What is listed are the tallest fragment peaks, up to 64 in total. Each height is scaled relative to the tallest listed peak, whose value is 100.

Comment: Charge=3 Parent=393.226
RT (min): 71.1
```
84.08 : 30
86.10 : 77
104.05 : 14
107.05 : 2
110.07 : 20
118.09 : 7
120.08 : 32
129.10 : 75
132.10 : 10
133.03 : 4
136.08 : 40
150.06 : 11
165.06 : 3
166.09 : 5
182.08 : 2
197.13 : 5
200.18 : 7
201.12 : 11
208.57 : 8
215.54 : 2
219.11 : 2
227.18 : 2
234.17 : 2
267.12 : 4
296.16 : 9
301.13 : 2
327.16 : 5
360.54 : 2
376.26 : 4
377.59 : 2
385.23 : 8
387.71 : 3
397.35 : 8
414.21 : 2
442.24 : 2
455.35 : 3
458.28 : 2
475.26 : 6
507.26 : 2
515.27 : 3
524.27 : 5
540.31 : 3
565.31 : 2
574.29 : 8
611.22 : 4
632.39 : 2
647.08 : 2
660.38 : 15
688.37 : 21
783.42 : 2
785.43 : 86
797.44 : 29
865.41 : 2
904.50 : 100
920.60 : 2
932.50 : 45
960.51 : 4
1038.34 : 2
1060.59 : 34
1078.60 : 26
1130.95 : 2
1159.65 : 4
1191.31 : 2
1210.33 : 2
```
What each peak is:
84.08: imm. K-NH3
104.05: imm. M
118.09: y1
120.08: imm. F
197.13: y3²⁺
296.16: b4²⁺
574.29: b4-NH3
688.37: b5
785.43: b6
904.50: a7
932.50: b7
1060.59: b8
Leading candidate: RRMFPPFKV
Reliability: leaning, 80%
Other contenders: none
Precursor neutral mass: 1176.656 Da

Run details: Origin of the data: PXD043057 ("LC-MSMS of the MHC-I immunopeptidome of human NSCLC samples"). The sample material stems from Homo sapiens. These are peptides measured without any protease digest. The spectra were recorded on orbitrap.